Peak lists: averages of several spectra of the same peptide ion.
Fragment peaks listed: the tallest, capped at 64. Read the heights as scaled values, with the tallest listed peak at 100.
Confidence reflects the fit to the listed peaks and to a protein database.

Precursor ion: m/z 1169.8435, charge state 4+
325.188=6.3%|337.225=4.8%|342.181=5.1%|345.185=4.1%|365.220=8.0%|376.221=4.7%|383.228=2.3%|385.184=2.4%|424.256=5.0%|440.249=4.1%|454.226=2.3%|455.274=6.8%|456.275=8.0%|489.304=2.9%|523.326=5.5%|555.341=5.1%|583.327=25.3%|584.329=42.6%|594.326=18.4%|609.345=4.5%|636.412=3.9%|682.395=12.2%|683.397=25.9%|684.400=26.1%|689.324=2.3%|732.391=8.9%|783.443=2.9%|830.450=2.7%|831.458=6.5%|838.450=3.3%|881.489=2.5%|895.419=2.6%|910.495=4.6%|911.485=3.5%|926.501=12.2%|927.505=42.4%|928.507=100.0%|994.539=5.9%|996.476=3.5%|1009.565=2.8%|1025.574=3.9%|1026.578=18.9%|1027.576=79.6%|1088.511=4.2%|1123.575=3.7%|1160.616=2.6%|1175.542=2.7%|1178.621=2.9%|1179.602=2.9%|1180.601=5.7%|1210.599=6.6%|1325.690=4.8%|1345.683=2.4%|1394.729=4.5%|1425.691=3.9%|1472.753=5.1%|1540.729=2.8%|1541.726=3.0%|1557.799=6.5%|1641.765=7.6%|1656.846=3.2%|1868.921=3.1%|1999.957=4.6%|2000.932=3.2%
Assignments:
y3 +TQK: 376.221
y4 +L: 489.304
y6 +NE: 732.391
y7 +V: 831.458
y8 +Y: 994.539
y9 +E: 1123.575
y10 +S: 1210.599
y12 +SQ: 1425.691
y13 +D: 1540.729
y14 +T: 1641.765
y17 +MN(+0.98)I: 2000.932
b11: 1178.621
b12 +F: 1325.690
b13 +F: 1472.753
y24-17^2+: 1345.683
b11-18: 1160.616
y13 iso1: 1541.726
Candidates:
1. FIGILTEEFAGFFPTWLAPVQVVIMN(+0.98)ITDSQSEYVNELTQK (very likely, 90%)
Mods: deamidation on N26 | Calculated mass: 4675.3448 Da | Source protein: Threonine--tRNA ligase (thrS, P0A8M3) | Organism: Escherichia coli | Residues the ladder does not order: F1-G11, P14-I24, M25-I27, S30-Q31, N36-E37, T39-K41

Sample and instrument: Derived from Escherichia coli. Dissociation method: HCD.